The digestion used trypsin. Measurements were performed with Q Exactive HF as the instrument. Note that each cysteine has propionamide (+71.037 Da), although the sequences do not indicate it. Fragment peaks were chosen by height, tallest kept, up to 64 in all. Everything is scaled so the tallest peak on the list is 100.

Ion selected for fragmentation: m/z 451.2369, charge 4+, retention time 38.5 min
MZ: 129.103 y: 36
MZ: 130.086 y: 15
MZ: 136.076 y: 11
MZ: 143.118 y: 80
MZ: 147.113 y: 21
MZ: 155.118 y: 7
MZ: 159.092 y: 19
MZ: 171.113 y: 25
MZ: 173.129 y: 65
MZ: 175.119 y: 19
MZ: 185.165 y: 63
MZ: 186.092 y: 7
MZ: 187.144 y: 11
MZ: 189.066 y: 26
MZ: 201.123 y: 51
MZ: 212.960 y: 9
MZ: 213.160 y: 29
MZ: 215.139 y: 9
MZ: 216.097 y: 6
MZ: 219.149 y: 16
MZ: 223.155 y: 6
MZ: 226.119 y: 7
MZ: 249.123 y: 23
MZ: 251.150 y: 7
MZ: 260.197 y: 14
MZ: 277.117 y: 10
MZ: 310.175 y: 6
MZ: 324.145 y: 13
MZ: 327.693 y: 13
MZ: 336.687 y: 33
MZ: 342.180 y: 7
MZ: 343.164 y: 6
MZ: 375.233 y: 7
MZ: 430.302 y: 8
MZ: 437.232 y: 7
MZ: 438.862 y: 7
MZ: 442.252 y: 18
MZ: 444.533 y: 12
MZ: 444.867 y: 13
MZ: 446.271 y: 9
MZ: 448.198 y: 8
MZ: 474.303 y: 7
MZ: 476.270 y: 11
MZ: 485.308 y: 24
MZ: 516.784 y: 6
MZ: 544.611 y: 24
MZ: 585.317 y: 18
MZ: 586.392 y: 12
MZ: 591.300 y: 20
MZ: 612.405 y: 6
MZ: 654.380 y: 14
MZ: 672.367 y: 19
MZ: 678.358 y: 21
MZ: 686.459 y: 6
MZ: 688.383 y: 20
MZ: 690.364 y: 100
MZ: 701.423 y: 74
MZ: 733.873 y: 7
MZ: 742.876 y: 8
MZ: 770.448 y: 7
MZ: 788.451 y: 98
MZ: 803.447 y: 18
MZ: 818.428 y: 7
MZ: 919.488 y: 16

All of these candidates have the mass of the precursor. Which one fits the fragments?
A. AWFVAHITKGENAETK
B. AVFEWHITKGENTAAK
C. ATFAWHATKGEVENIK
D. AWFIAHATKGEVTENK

B: AVFEWHITKGENTAAK.

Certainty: high, 99%
Fragment ions:
mz,ion
147.113,y1 +K
818.428,y8
919.488,y9 +T
516.784,y10^2 +I
678.358,y12^2 +WH
742.876,y13^2 +E
544.611,y14^3 +F
171.113,b2 +AV
585.317,b10^2
129.103,y1-H2O
130.086,y1-NH3
201.123,y2-NH3
733.873,y13-H2O^2
143.118,a2
437.232,internal WHI
159.092,immonium W
Likely interfering peptide: LSDGVAVLK (2+), giving y2 260.197, y4 430.302, y6 586.392, y7 701.423, y8 788.451